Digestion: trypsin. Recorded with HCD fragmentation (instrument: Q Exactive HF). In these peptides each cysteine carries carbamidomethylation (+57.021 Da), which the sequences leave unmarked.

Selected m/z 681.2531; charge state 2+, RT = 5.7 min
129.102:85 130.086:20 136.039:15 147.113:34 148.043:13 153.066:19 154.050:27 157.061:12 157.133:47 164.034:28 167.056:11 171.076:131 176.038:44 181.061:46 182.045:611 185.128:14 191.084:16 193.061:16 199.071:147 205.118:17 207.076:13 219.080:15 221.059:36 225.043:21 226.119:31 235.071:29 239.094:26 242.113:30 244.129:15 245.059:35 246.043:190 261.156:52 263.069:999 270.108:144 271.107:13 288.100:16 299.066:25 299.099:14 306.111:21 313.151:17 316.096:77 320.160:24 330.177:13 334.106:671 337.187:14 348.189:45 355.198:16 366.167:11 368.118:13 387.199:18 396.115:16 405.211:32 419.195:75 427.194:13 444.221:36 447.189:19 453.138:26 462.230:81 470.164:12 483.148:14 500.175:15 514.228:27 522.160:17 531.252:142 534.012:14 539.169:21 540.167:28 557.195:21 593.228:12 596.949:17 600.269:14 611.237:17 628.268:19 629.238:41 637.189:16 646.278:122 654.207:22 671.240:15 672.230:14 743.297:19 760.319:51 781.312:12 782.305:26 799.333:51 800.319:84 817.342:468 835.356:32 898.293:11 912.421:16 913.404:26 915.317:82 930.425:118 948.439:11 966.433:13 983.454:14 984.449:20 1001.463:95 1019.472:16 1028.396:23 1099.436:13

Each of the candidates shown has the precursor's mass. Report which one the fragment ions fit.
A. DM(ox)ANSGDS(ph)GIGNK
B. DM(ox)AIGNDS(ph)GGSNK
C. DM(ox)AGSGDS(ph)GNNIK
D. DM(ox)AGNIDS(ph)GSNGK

DM(ox)AIGNDS(ph)GGSNK, labeled B.

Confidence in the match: very high
Fragment matches: y1-H2O at 129.10, y1-NH3 at 130.09, y1 at 147.11, internal-AI-CO at 157.13, internal-AI at 185.13, internal-M(ox)A-CO at 191.08, b2-CH4SO at 199.07, internal-M(ox)A at 219.08, a2 at 235.07, y2-NH3 at 244.13, b2-H2O at 245.06, y2 at 261.16, b2 at 263.07, b3-CH4SO at 270.11, a3 at 306.11, b3-H2O at 316.10, y3-H2O at 330.18, b3 at 334.11, y3 at 348.19, y4-H2O at 387.20, y4 at 405.21, a4 at 419.20, y5-H2O at 444.22, b4 at 447.19, y5 at 462.23, y6-H3PO4 at 531.25, y6 at 629.24, y7-H3PO4 at 646.28, y8-H3PO4 at 760.32, y9-H3PO4 at 817.34, y9-NH3 at 898.29, y9 at 915.32, y10-H3PO4 at 930.43, y11-H3PO4 at 1001.46, y10 at 1028.40, y11 at 1099.44